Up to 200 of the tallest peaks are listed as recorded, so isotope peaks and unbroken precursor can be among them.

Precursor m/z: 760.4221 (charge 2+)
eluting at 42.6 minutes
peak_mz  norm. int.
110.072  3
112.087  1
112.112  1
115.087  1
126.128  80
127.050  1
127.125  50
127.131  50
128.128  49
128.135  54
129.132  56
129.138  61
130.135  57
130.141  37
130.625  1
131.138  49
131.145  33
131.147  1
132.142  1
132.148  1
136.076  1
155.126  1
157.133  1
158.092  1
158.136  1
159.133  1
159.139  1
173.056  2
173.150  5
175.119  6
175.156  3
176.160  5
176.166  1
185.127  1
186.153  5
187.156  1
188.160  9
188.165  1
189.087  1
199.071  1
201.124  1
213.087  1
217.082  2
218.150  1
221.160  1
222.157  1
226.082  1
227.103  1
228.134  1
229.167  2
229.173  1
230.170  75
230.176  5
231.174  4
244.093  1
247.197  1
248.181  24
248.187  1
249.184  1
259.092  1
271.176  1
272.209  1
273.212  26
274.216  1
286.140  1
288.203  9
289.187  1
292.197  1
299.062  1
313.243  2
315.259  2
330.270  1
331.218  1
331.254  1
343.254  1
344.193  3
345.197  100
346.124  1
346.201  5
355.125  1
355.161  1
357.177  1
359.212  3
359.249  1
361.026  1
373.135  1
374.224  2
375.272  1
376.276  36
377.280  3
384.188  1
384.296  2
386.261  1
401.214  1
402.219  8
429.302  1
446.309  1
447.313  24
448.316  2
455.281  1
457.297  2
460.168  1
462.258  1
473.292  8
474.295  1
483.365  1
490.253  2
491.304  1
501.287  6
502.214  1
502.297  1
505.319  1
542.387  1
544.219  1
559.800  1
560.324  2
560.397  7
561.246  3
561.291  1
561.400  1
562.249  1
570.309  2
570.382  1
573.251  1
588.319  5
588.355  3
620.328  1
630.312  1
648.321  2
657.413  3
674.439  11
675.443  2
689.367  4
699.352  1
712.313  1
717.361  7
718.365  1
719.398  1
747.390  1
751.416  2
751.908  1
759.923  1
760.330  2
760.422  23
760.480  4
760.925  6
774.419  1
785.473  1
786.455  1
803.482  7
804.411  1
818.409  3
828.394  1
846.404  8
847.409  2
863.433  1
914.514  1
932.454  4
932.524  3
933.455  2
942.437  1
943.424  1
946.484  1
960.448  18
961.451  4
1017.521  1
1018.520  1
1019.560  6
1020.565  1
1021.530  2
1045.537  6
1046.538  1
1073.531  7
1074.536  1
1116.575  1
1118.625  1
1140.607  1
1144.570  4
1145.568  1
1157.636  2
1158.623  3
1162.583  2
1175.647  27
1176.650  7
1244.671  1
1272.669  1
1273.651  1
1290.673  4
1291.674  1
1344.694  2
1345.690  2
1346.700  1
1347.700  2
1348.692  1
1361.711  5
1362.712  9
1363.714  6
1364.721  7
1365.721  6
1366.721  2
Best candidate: [TMT6plex]-N[Deamidated]GVSEENLAK[TMT6plex] (0.99)
Modifications: a TMT 6/10/11-plex tag on the N-terminus, deamidation on N1 and a TMT 6/10/11-plex tag on K10; Elemental formula: C59[13C]8H112N14[15N]2O23; Calculated monoisotopic mass: 1518.8295 Da; Error: +0.1 ppm; Intensity explained: 81%; Backbone bonds with an ion: 9 of 9; Protein match: Syntaxin-binding protein 2 (STXBP2, Q15833); Taxon: Homo sapiens; Order taken from the database: none
Peak annotations: 345.197 [b1]; 126.128 [tag reporter]; 230.170 [whole tag]; 129.138 [tag reporter]; 130.135 [tag reporter]; 129.132 [tag reporter]; 128.135 [tag reporter]; 127.131 [tag reporter]; 127.125 [tag reporter]; 128.128 [tag reporter]; 131.138 [tag reporter]; 130.141 [tag reporter]; 376.276 [y1]; 131.145 [tag reporter]; 1175.647 [y9]; 447.313 [y2]; 760.422 [parent(2+)]; 960.448 [b7]; 674.439 [y4]; 846.404 [b6]; 402.219 [b2]; 473.292 [a3]; 1073.531 [b8]; 560.397 [y3]; 717.361 [b5]; 1176.650 [y9 13C]; 803.482 [y5]; 760.925 [parent(2+) 13C]; 501.287 [b3]; 1045.537 [a8]; 1019.560 [y7]; 346.201 [b1 13C]; 588.319 [b4]; 689.367 [a5]; 1144.570 [b9]; 932.454 [a7]; 231.174 [whole tag 13C]; 961.451 [b7 13C]; 657.413 [y4-NH3]; 377.280 [y1 13C]; 818.409 [a6]; 1158.623 [y9-NH3]; 932.524 [y6]; 1157.636 [y9-H2O]; 217.082 [SE internal]; 933.455 [a7 13C]; 751.416 [parent-H2O(2+)]; 570.309 [b4-H2O]; 374.224 [a2]; 448.316 [y2 13C]; 847.409 [b6 13C]; 560.324 [a4]; 675.443 [y4 13C]; 942.437 [b7-H2O]; 346.124 [SEE internal]; 751.908 [parent-NH3(2+)]; 460.168 [SEEN internal]; 185.127 [LA internal]; 542.387 [y3-H2O]; 199.071 [SE-H2O internal]; 1118.625 [y8]; 355.125 [EEN-H2O internal]; 785.473 [y5-H2O]; 244.093 [EN internal]; 718.365 [b5 13C]; 226.082 [EN-H2O internal]; 429.302 [y2-H2O]; 1116.575 [a9]; 699.352 [b5-H2O]; 359.249 [y1-NH3]; 357.177 [ENL internal]; 1046.538 [a8 13C]; 132.148 [tag reporter 13C]; 943.424 [b7-NH3]; 561.400 [y3 13C]; 189.087 [SE-CO internal]; 157.133 [LA-CO internal]; 228.134 [NL internal]; 1020.565 [y7 13C]; 786.455 [y5-NH3]; 828.394 [b6-H2O]; 1145.568 [b9 13C]; 1074.536 [b8 13C]; 474.295 [a3 13C]; 373.135 [EEN internal]; 132.142 [tag reporter 13C]; 131.147 [tag reporter]; 259.092 [EE internal]; 914.514 [y6-H2O]

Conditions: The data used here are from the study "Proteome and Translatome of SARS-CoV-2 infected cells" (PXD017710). Organism(s): Homo sapiens. Experimental condition: run type: fraction series; material: cells; fraction: 2. Proteins were subjected to digestion with trypsin. Mass spectrometer: Q Exactive HF. Fragmentation method: HCD.